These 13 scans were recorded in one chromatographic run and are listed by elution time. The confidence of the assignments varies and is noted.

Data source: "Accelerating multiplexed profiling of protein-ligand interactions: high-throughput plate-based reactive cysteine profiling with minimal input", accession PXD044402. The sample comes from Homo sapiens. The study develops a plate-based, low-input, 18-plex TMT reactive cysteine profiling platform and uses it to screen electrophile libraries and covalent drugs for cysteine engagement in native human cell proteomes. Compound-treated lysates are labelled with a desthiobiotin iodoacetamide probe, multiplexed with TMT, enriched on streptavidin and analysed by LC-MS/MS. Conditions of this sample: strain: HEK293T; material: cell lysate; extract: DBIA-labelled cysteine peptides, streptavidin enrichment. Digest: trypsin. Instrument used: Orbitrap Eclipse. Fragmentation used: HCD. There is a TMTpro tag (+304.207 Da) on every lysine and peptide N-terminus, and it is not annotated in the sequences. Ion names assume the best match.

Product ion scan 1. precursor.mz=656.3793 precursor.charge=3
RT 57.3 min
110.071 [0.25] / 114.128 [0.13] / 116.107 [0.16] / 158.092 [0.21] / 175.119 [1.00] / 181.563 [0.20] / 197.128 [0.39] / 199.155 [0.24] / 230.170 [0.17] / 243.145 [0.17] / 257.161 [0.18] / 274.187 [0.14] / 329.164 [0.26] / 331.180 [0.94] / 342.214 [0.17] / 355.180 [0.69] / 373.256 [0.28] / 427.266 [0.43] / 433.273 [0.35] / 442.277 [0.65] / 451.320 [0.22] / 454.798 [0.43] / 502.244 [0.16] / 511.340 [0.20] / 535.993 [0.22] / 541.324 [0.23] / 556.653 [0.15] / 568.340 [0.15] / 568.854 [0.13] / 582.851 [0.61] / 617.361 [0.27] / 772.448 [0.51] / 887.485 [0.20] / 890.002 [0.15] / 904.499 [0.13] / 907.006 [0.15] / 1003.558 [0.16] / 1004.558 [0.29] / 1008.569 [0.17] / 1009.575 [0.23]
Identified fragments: no ion series assigned
Top hit: none found

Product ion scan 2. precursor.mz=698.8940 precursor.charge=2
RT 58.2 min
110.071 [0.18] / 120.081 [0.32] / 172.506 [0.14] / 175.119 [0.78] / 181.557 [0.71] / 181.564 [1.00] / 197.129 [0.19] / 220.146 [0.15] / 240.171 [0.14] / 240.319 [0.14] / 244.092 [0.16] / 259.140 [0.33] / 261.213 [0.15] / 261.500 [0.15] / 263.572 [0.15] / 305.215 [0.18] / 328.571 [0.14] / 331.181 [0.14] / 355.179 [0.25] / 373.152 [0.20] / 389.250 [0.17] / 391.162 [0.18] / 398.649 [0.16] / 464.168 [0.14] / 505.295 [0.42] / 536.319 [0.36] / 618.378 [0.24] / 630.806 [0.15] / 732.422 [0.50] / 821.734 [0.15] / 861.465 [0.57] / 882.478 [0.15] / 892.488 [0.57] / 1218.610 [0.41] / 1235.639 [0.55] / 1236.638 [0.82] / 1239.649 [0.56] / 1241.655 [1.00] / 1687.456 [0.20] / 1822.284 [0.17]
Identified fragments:
120.081: immonium F
175.119: y1
259.140: y2-NH3
305.215: intact tag
373.152: int. NEF-H2O
389.250: y3
391.162: int. NEF
505.295: b2
536.319: y4
618.378: b3
732.422: b4
861.465: b5
892.488: y7
Top hit: AELNEFLTR
Match confidence: fairly confident
Other candidates: nothing close
PTMs: only the fixed ones; Molecular formula: C56[13C]7H102N14[15N]2O19; Bonds covered: 6 of 8; Residues the ladder does not order: A1-E2, L7-T8

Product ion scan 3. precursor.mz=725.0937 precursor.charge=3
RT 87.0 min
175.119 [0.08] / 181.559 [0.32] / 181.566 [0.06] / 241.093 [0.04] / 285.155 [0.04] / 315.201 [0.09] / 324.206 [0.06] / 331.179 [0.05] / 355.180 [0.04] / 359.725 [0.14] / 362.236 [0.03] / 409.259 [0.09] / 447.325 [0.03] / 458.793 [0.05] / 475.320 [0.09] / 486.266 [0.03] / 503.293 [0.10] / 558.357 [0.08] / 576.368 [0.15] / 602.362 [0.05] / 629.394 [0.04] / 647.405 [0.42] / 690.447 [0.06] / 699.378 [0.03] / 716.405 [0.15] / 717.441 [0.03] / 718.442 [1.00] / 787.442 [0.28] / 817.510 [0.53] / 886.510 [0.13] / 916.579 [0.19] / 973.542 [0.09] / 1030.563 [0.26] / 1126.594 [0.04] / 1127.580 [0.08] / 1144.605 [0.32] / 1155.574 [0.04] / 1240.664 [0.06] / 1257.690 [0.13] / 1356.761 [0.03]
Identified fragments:
175.119: y1
285.155: int. ING
362.236: b1
447.325: a2
475.320: b2
486.266: y5-NH3
503.293: y5
558.357: b3-H2O
576.368: b3
602.362: y6
629.394: b4-H2O
647.405: b4
690.447: a5
699.378: y7-NH3
716.405: y7
718.442: b5
787.442: y8
817.510: b6
886.510: y9
916.579: b7
973.542: y10
1030.563: y11
1126.594: y12-H2O
1127.580: y12-NH3
1144.605: y12
1240.664: y13-NH3
1257.690: y13
1356.761: y14
Top hit: GITAAVVINGSVANVGGTLR
Match confidence: confident
Other candidates: nothing close
PTMs: only the fixed ones; Molecular formula: C88[13C]7H166N26[15N]2O29; Bonds covered: 16 of 19; Residues the ladder does not order: G16-L19

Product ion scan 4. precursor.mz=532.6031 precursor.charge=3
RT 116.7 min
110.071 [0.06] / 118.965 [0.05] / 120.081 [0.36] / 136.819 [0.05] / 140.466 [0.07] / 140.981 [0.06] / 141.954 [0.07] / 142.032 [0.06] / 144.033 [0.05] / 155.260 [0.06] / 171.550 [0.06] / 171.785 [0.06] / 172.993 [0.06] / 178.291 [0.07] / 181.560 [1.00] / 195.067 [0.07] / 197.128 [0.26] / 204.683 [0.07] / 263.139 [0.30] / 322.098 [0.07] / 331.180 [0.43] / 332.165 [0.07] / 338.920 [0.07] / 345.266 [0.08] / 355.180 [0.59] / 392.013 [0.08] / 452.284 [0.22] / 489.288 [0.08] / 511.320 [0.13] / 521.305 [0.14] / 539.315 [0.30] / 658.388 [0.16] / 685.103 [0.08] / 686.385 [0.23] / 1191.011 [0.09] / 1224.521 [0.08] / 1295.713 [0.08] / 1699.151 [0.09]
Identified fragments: no ion series assigned
Top hit: no confident match

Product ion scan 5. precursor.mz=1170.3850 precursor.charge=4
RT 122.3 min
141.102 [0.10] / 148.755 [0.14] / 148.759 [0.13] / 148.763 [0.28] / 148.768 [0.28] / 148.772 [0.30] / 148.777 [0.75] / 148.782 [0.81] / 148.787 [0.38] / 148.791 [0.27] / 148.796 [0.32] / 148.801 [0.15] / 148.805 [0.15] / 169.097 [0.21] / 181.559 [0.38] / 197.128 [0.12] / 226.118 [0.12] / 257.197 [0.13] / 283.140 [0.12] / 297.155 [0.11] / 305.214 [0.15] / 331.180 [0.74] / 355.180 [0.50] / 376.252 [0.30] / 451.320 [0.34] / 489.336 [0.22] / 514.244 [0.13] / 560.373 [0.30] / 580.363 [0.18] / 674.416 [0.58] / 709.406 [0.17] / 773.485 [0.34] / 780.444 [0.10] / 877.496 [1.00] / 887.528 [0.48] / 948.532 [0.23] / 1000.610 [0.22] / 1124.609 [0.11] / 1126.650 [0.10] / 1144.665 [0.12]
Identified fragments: no ion series assigned
Top hit: unidentified

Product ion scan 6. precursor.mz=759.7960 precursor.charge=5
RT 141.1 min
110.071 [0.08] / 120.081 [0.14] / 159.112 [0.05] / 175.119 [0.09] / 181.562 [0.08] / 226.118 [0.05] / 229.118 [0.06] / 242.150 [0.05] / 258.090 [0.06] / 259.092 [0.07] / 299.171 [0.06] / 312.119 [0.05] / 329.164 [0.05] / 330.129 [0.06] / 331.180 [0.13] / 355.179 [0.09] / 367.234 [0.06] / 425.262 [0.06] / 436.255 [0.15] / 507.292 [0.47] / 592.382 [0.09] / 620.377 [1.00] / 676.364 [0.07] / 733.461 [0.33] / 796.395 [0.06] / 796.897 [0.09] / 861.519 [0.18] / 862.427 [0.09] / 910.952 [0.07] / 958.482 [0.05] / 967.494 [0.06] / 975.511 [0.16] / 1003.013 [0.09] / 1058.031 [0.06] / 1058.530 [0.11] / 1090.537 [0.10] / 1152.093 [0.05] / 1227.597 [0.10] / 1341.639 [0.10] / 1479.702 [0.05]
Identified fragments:
110.071: immonium H
175.119: y1
229.118: int. VE
242.150: int. IQ
259.092: int. EE
299.171: int. AVQ
312.119: int. EEA-H2O
330.129: int. EEA
425.262: y3
436.255: b1
507.292: b2
592.382: a3
620.377: b3
676.364: y5
733.461: b4
796.395: y13²⁺
796.897: y13²⁺ M+1
861.519: b5
862.427: y7
958.482: y8-NH3
975.511: y8
1058.031: y18-NH3²⁺
1058.530: y18-NH3²⁺ M+1
1090.537: y9
1227.597: y10
1341.639: y11
Top hit: MALIQMGSVEEAVQALIDLHNHDLGENHHLR
Match confidence: fairly confident
Other candidates: nothing close
PTMs: only the fixed ones; Molecular formula: C157[13C]7H265N47[15N]2O50S2; Bonds covered: 14 of 30; Residues the ladder does not order: M6-D18, L19-H20, G25-E26, N27-H28, H29-L30

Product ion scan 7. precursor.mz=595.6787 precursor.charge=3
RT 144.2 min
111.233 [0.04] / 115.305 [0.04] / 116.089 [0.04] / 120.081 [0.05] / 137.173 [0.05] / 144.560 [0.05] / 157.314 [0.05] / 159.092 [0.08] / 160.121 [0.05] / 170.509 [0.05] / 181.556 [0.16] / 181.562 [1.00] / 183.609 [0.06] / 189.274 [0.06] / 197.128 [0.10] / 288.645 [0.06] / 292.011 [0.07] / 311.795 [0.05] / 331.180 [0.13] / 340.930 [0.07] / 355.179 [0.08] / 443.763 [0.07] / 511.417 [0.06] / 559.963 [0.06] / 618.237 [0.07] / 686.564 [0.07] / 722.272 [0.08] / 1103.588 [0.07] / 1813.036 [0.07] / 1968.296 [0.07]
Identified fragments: no ion series assigned
Top hit: unidentified

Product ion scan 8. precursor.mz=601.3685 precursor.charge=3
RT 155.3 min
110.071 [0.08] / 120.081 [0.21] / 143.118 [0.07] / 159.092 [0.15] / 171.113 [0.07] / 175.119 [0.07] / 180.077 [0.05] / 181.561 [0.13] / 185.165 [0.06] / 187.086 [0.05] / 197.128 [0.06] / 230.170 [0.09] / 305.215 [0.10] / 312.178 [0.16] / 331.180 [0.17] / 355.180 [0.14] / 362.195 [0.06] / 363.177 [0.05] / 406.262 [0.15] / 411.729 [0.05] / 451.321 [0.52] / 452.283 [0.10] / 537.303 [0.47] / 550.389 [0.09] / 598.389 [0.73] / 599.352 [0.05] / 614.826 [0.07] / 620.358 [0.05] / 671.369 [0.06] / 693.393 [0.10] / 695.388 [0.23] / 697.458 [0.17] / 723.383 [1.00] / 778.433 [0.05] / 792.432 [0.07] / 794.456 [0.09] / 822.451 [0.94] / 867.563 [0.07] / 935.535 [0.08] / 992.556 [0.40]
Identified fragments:
120.081: immonium F
143.118: int. IG-CO
159.092: immonium W
171.113: int. IG
305.215: intact tag
406.262: b1
451.321: y1
537.303: b2
598.389: y2
695.388: a3
697.458: y3
723.383: b3
794.456: a4
822.451: b4
867.563: y5
935.535: b5
992.556: b6
Top hit: TMWVIGLVFK
Match confidence: confident
Other candidates: nothing close
PTMs: only the fixed ones; Molecular formula: C75[13C]14H142N14[15N]4O18S; Bonds covered: 9 of 9; Residues the ladder does not order: none

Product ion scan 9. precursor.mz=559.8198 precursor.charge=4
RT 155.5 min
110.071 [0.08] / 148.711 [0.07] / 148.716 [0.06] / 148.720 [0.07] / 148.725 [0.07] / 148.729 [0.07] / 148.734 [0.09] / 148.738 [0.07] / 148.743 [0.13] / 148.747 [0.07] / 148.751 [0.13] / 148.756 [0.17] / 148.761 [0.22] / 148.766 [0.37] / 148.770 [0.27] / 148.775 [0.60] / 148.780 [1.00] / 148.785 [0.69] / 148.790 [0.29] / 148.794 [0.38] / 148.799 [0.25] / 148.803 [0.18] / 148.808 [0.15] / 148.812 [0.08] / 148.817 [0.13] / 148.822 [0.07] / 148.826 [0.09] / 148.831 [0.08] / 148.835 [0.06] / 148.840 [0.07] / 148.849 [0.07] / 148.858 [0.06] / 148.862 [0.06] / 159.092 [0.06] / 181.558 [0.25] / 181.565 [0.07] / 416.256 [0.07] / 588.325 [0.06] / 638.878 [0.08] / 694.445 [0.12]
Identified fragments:
110.071: immonium H
159.092: immonium W
416.256: b4²⁺
588.325: y4
694.445: b3
Top hit: YLLHYLVSLQNWLNR
Match confidence: tentative
Other candidates: nothing close

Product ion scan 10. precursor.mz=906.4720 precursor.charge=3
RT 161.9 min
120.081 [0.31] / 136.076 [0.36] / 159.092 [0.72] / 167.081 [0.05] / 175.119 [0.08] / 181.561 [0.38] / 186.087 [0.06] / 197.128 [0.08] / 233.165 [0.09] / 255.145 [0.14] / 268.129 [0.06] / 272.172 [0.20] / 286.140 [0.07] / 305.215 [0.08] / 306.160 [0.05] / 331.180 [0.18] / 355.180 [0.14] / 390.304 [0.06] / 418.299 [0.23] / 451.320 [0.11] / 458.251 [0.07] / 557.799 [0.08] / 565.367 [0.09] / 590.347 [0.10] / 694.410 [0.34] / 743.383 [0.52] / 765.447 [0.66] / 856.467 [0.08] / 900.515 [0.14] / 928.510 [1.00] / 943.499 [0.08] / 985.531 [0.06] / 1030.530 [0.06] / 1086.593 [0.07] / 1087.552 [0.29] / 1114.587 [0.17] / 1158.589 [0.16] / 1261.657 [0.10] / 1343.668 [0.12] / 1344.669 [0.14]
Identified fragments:
120.081: immonium F
136.076: immonium Y
159.092: immonium W
175.119: y1
186.087: int. GQ
255.145: y2-NH3
268.129: int. PST-H2O
272.172: y2
286.140: int. PST
305.215: intact tag
390.304: a1
418.299: b1
458.251: y3
565.367: b2
694.410: b3
743.383: y6
765.447: b4
856.467: y7
900.515: a5
928.510: b5
943.499: y8
1030.530: y9
1086.593: a6
1087.552: y10
1114.587: b6
1158.589: y11
1261.657: b7
1343.668: y13
1344.669: y13 M+1
Top hit: IFEAYWFLGQAGSSIPSTWPR
Match confidence: confident
Other candidates: nothing close
PTMs: only the fixed ones; Molecular formula: C124[13C]7H186N28[15N]2O33; Bonds covered: 17 of 20; Residues the ladder does not order: G9-Q10, P16-T18

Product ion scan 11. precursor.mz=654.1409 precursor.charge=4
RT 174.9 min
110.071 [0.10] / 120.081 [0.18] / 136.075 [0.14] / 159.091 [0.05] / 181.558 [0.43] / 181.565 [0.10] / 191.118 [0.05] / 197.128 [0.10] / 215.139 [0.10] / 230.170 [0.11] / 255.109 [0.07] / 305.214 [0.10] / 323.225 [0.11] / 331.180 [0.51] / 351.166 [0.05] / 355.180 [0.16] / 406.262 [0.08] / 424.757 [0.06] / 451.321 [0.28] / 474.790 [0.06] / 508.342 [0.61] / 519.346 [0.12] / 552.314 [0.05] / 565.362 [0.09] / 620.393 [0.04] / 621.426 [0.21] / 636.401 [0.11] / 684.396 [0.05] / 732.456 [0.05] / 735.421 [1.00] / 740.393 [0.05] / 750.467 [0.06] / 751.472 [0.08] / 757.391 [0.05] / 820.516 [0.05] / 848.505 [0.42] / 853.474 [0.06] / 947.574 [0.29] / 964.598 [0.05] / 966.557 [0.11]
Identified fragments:
120.081: immonium F
197.128: int. IT-H2O
215.139: int. IT
305.214: intact tag
406.262: b1
451.321: y1
508.342: y2
519.346: b2
620.393: b3
621.426: y3
732.456: y4-H2O
735.421: b4
750.467: y4
820.516: a5
848.505: b5
947.574: b6
964.598: y6
Top hit: TITDIVLNGTAFVTLEIGK
Match confidence: confident
Other candidates: nothing close
PTMs: only the fixed ones; Molecular formula: C107[13C]14H203N23[15N]4O35; Bonds covered: 11 of 18; Residues the ladder does not order: L7-V13, T14-L15

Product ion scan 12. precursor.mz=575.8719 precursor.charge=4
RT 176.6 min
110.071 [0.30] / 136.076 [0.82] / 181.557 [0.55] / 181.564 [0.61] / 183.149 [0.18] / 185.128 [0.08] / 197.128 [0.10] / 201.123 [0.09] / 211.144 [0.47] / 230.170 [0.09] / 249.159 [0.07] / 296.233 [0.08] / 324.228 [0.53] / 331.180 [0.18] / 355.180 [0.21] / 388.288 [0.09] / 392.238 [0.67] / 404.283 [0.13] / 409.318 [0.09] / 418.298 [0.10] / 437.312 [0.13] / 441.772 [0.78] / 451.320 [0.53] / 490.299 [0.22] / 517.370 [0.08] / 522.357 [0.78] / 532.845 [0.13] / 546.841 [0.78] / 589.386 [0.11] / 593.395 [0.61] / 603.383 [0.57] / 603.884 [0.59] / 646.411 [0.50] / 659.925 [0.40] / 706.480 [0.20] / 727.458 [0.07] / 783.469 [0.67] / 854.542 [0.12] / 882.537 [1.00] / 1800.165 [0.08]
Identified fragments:
110.071: immonium H
136.076: immonium Y
183.149: int. PL-CO
185.128: int. LA
197.128: int. VP
211.144: int. PL
324.228: int. PLL
392.238: b4²⁺
404.283: b1
437.312: int. PLLL
441.772: b5²⁺
451.320: y1
490.299: b6²⁺
517.370: b2
522.357: y2
546.841: b7²⁺
593.395: y3
603.383: b8²⁺
603.884: b8²⁺ M+1
646.411: b3
659.925: b9²⁺
706.480: y4
783.469: b4
854.542: b12²⁺
882.537: b5
Top hit: VLEHVPLLLYILAAK
Match confidence: confident
Other candidates: nothing close
PTMs: only the fixed ones; Molecular formula: C99[13C]14H188N20[15N]4O25; Bonds covered: 13 of 14; Residues the ladder does not order: Y10-I11

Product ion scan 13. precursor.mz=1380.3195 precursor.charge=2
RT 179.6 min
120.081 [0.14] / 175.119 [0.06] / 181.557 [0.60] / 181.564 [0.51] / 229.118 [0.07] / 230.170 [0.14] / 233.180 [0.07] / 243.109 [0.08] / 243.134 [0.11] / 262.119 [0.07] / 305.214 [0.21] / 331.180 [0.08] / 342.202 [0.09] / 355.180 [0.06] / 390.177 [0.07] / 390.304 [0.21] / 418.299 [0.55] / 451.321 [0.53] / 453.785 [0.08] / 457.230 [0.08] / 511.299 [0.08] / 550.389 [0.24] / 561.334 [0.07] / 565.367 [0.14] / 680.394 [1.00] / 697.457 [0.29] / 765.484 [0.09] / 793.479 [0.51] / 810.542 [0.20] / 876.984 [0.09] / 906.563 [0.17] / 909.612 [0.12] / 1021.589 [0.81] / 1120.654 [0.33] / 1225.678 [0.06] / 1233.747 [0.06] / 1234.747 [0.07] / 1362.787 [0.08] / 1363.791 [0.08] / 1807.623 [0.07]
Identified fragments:
120.081: immonium F
229.118: int. DL
243.109: int. NQ
243.134: int. LE
262.119: int. FN
305.214: intact tag
342.202: int. DLL
390.177: int. FNQ
390.304: a1
418.299: b1
451.321: y1
457.230: int. DLLD
550.389: y2
565.367: b2
680.394: b3
697.457: y3
765.484: a4
793.479: b4
810.542: y4
906.563: b5
909.612: y5
1021.589: b6
1120.654: b7
1233.747: b8
1234.747: b8 M+1
1362.787: b9
1363.791: b9 M+1
Top hit: LFDLLDVLEFNQVVIFVK
Match confidence: confident
Other candidates: nothing close
PTMs: only the fixed ones; Molecular formula: C121[13C]14H213N23[15N]4O33; Bonds covered: 14 of 17; Residues the ladder does not order: F10-V13